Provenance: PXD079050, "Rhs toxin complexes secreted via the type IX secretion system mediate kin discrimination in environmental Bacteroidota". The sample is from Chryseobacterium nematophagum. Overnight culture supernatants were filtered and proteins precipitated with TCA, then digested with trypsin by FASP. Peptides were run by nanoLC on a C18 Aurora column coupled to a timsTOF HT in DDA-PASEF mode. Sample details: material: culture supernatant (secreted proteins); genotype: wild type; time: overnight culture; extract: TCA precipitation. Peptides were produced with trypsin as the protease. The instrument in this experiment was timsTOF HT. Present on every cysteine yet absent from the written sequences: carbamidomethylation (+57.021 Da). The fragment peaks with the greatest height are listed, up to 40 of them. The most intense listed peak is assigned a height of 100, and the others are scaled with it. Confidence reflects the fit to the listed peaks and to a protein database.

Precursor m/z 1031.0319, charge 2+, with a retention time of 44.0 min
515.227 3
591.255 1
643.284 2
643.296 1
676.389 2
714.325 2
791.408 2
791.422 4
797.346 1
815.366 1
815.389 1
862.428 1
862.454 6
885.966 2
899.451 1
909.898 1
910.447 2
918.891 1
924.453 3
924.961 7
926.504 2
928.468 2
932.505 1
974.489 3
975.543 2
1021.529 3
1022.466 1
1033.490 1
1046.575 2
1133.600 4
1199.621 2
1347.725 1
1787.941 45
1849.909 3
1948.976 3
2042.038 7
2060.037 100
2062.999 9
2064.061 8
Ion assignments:
676.389 y6
791.408 y7 +N[+0.9840]
862.454 y8 +A
975.543 y9 +I
1046.575 y10 +A
1133.600 y11 +S
1347.725 y13 +TL
1787.941 y18
974.489 y19++ +C
515.227 b5
643.284 b6 +Q
714.325 b7 +A
815.366 b8 +T
928.468 b9 +L
1199.621 b12 +SAI
885.966 y18-NH3++
797.346 b8-H2O
910.447 b9-H2O
Best hit: ICPGSQATLSAIAN[+0.9840]SDTIIK [98%]
Mods: deamidation on N14 | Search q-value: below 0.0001 | Order not shown by the fragments: P3-S5, S15-K20